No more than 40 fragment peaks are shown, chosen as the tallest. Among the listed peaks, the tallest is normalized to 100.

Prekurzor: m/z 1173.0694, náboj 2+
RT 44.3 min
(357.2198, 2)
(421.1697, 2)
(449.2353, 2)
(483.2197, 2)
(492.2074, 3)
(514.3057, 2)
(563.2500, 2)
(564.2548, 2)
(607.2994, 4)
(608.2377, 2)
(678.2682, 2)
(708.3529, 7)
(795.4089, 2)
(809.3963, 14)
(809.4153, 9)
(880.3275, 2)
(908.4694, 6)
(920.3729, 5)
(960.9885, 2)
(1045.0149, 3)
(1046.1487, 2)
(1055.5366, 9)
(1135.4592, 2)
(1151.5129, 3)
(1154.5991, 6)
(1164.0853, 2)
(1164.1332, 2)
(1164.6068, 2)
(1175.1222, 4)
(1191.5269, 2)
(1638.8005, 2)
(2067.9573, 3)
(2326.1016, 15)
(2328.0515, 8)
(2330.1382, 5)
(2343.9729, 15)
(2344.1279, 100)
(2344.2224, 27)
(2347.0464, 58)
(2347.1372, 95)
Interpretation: DAAYAADQNGTLVFVTTGTGTSGK
Match confidence: high
Runners-up: none close
Modifications: none
Molecular formula: C100H157N27O38
Precursor error: +2.5 ppm
Share of listed intensity explained: 15%
Cleavages seen: 12 of 23
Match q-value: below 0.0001
Organism: Chryseobacterium nematophagum
Stretches of unproven order: D1-Y4, Q8-N9, G10-L12, G18-T19, G20-K24
Assigned peaks:
(357.2198, 2) "none"
(421.1697, 2) "b4"
(449.2353, 2) "y5"
(483.2197, 2) "none"
(492.2074, 3) "b5"
(514.3057, 2) "none"
(563.2500, 2) "b6"
(564.2548, 2) "none"
(607.2994, 4) "y7"
(608.2377, 2) "none"
(678.2682, 2) "b7"
(708.3529, 7) "y8"
(795.4089, 2) "none"
(809.3963, 14) "y9"
(809.4153, 9) "none"
(880.3275, 2) "none"
(908.4694, 6) "y10"
(920.3729, 5) "b9"
(960.9885, 2) "none"
(1045.0149, 3) "none"
(1046.1487, 2) "none"
(1055.5366, 9) "y11"
(1135.4592, 2) "none"
(1151.5129, 3) "none"
(1154.5991, 6) "y12"
(1164.0853, 2) "none"
(1164.1332, 2) "none"
(1164.6068, 2) "none"
(1175.1222, 4) "none"
(1191.5269, 2) "b12"
(1638.8005, 2) "none"
(2067.9573, 3) "none"
(2326.1016, 15) "none"
(2328.0515, 8) "none"
(2330.1382, 5) "none"
(2343.9729, 15) "none"
(2344.1279, 100) "none"
(2344.2224, 27) "none"
(2347.0464, 58) "none"
(2347.1372, 95) "none"

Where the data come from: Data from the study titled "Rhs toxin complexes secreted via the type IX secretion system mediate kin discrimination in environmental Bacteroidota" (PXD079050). The origin of the sample is Chryseobacterium nematophagum. Conditions of this sample: material: culture supernatant (secreted proteins); time: overnight culture; extract: TCA precipitation. Protein digestion was performed with trypsin. Which instrument? timsTOF HT.